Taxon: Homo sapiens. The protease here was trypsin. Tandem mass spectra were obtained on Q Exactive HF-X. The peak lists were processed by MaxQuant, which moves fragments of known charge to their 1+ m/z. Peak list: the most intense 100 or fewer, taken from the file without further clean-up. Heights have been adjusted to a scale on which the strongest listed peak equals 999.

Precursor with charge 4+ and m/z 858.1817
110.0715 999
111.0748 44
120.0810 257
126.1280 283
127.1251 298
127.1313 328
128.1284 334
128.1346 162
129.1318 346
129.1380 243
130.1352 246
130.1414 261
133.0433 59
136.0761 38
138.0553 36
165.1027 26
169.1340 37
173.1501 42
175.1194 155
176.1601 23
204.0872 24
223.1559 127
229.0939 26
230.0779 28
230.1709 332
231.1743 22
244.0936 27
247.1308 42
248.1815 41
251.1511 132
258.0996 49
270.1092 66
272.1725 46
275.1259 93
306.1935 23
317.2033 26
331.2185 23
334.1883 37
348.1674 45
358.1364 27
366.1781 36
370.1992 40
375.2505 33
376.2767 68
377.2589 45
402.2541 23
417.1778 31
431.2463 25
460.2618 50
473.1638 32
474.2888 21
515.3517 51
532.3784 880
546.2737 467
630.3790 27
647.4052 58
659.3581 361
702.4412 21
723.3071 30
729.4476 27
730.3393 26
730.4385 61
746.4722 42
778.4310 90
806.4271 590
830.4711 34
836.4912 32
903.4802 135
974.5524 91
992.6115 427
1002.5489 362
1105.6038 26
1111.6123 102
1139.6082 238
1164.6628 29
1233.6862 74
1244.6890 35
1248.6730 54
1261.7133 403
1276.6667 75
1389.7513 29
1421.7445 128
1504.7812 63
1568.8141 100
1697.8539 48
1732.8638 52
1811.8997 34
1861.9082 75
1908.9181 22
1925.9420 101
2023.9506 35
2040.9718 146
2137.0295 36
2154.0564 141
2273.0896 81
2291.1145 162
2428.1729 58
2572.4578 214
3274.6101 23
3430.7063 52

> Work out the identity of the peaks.
175.1194 -> y1 +R, 532.3784 -> y2 +K(tmt), 647.4052 -> y3 +D, 746.4722 -> y4 +V, 992.6115 -> y6 +FV, 1164.6628 -> y8 +GD, 1261.7133 -> y9 +P, 1421.7445 -> y10 +C(cam), 1568.8141 -> y11 +F, 1697.8539 -> y12 +E, 1811.8997 -> y13 +N, 1925.9420 -> y14 +N, 2040.9718 -> y15 +D, 2154.0564 -> y16 +L, 2291.1145 -> y17 +H, 2428.1729 -> y18 +H, 317.2033 -> b1 +(tmt)-S, 431.2463 -> b2 +N, 546.2737 -> b3 +D, 659.3581 -> b4 +L, 806.4271 -> b5 +F, 903.4802 -> b6 +P, 1002.5489 -> b7 +V, 1139.6082 -> b8 +H, 1276.6667 -> b9 +H, 1389.7513 -> b10 +L, 1504.7812 -> b11 +D, 1732.8638 -> b13 +NN, 1861.9082 -> b14 +E, 515.3517 -> y2-NH3, 630.3790 -> y3-NH3, 729.4476 -> y4-NH3, 1244.6890 -> y9-NH3, 1908.9181 -> y14-NH3, 2023.9506 -> y15-NH3, 2137.0295 -> y16-NH3, 2273.0896 -> y17-H2O, 778.4310 -> a5, 974.5524 -> a7, 1111.6123 -> a8, 1248.6730 -> a9, 223.1559 -> internal HL-CO, 229.0939 -> internal NN, 230.0779 -> internal ND, 244.0936 -> internal NE, 247.1308 -> internal HH-CO, 251.1511 -> internal HL, 270.1092 -> internal PGD, 275.1259 -> internal HH, 334.1883 -> internal PVH, 358.1364 -> internal NNE, 366.1781 -> internal HLD, 417.1778 -> internal PGDF, 473.1638 -> internal DNNE, 110.0715 -> immonium H, 120.0810 -> immonium F, 133.0433 -> immonium C(cam), 230.1709 -> tag ion, 126.1280 -> reporter, 127.1251 -> reporter, 127.1313 -> reporter, 128.1284 -> reporter, 128.1346 -> reporter, 129.1318 -> reporter, 129.1380 -> reporter, 130.1352 -> reporter, 130.1414 -> reporter, 111.0748 -> immonium H 13C, 231.1743 -> tag ion 13C

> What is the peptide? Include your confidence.
1. (tmt)-SNDLFPVHHLDNNEFC(cam)PGDFVVDK(tmt)R (confidence 99%)